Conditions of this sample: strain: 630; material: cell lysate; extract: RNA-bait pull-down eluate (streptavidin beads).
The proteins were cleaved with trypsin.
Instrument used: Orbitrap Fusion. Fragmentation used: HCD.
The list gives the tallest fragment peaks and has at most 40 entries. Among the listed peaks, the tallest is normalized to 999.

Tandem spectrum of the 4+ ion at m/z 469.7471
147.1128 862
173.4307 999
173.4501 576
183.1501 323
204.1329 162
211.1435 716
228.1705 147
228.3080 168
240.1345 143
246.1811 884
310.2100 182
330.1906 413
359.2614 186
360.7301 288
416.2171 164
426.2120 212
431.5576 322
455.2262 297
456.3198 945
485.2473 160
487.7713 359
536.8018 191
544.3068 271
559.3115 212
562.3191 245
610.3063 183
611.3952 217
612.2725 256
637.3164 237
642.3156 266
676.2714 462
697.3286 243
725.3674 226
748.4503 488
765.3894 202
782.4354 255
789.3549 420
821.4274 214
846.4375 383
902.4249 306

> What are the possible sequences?
#1 M[Oxidation]NREELIKENM[Oxidation]PLVK (99%)

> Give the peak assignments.
147.1128: y1 | 228.1705: y2-H2O | 246.1811: y2 | 310.2100: int. PLV | 359.2614: y3 | 456.3198: y4 | 487.7713: y8²⁺ | 544.3068: y9²⁺ | 612.2725: b5-CH4SO | 637.3164: b10²⁺ | 676.2714: b5 | 782.4354: y7-CH4SO | 789.3549: b6 | 846.4375: y7

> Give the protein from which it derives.
RNA polymerase sigma-28factor for flagellar operon (fliA, Q18D09), residues 1 to 15.

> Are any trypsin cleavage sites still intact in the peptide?
2: after R3 and K8.

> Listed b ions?
b5, b6 and b10.